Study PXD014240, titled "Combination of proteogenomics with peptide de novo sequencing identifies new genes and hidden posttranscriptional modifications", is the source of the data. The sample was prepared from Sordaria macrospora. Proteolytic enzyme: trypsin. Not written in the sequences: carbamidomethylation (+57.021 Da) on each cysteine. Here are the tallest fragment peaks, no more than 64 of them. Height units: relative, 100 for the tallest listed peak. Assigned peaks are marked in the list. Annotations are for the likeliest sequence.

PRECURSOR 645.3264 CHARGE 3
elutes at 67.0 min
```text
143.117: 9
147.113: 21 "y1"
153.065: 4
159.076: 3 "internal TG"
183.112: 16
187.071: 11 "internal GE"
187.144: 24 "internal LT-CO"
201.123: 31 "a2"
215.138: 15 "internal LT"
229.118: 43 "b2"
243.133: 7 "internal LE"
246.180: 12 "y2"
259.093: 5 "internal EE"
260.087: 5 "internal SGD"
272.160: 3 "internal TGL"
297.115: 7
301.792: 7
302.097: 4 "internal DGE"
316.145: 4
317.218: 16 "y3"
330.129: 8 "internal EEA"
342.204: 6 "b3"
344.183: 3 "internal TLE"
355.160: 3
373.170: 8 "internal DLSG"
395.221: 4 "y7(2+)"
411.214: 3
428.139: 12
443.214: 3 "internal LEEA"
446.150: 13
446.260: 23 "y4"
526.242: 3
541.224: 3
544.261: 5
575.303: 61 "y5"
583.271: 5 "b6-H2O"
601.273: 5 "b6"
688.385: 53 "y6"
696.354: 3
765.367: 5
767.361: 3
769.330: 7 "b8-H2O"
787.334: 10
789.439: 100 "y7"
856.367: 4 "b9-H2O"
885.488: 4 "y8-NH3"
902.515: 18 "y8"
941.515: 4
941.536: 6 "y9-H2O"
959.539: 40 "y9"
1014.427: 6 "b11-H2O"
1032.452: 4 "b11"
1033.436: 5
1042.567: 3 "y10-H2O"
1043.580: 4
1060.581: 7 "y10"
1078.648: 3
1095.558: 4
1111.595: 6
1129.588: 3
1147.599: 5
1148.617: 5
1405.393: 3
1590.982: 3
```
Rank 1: LDLSGDGESTGLTLEEAVK (99%)
Molecular formula: C81H136N20O34
Calculated monoisotopic mass: 1932.9528 Da
Precursor mass error: +2.4 ppm
Explained intensity: 79%
Bonds covered: 13 of 18
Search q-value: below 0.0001
Protein match: Uncharacterized protein (SMACR_05977, A0A8S8ZUR8)
Organism: Sordaria macrospora
Neutral mass: 1932.957 Da
Residues whose order the peaks leave open: L1-D2, S4-D6, G7-S9